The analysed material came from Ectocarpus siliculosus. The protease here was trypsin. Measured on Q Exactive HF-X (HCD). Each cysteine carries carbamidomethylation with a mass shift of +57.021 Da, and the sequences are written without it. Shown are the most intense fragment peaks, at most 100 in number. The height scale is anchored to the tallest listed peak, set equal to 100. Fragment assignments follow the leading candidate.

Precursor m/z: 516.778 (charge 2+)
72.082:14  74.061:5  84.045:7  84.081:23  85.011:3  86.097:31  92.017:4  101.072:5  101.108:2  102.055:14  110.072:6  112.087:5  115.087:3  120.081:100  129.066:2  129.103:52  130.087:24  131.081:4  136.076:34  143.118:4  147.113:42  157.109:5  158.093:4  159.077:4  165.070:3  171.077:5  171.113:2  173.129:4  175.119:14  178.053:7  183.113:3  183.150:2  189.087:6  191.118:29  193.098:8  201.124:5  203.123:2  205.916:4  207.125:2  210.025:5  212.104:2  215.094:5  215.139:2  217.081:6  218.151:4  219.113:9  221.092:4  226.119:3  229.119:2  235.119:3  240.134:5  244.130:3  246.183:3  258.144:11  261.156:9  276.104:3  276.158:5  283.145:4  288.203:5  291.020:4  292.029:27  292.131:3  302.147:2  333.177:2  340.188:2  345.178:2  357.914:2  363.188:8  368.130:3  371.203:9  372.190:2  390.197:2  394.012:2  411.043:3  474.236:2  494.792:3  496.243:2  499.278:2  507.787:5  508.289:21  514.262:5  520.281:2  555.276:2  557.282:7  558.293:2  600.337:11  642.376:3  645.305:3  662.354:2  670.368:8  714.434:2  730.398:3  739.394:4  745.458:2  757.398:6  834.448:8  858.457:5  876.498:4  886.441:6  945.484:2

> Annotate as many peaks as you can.
ion	m/z
y1+ +K	147.113
y2+ +E	276.158
y3+ +S	363.188
y5+ +WL	662.354
b3+ +RVD	371.203
b4+ +W	557.282
b5+ +L	670.368
b6+ +S	757.398
b7+ +E	886.441
y1-H2O+	129.103
y1-NH3+	130.087
y2-H2O+	258.144
y3-H2O+	345.178
b6-H2O+	739.394
a5+	642.376
Imm-V	72.082
Imm-E-H2O	84.045
Imm-K-NH3	84.081
Imm-L/I	86.097
Imm-K	101.108
Imm-E	102.055
Imm-R-NH3	112.087

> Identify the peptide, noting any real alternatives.
RVDWLSEK (strong)

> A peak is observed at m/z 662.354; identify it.
The peak at m/z 662.354 is the ion y5+, which here means the last 5 residues (WLSEK), charge 1+.

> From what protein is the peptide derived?
RNA helicase (EIF4A, D7FQL1), residues 282 to 289.

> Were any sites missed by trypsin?
1 found, after R1.

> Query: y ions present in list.
y1, y2, y3 and y5.